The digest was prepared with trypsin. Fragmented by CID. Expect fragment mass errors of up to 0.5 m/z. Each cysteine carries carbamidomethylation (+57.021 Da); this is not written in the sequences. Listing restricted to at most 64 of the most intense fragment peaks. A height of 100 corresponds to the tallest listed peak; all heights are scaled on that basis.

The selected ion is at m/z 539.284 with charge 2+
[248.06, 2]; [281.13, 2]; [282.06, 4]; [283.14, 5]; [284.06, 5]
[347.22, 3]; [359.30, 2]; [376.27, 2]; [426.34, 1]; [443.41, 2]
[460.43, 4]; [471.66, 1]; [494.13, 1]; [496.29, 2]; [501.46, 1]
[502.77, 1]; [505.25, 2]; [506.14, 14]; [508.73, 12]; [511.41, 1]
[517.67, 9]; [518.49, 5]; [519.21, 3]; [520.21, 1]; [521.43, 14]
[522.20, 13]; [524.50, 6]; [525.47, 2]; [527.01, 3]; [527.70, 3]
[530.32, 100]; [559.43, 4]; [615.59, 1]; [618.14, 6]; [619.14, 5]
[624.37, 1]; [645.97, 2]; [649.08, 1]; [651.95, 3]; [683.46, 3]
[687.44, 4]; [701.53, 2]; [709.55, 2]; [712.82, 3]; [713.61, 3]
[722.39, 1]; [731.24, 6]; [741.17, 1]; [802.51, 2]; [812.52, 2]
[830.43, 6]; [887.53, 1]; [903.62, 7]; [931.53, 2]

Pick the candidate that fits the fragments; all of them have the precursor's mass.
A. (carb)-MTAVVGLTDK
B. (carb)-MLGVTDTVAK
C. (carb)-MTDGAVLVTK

Candidate C, (carb)-MTDGAVLVTK. Matched fragment ions of the b and y series: 5 for A, 2 for B and 12 for C.

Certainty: 85%
Peak identities: y3+ 347.22, y4+ 460.43, b5+ 519.21, b5+ 13C 520.21, p-H2O++ 530.32, y5+ 559.43, b6+ 618.14, y7+ 687.44, b7+ 731.24, y8+ 802.51, b8+ 830.43, y9+ 903.62, b9+ 931.53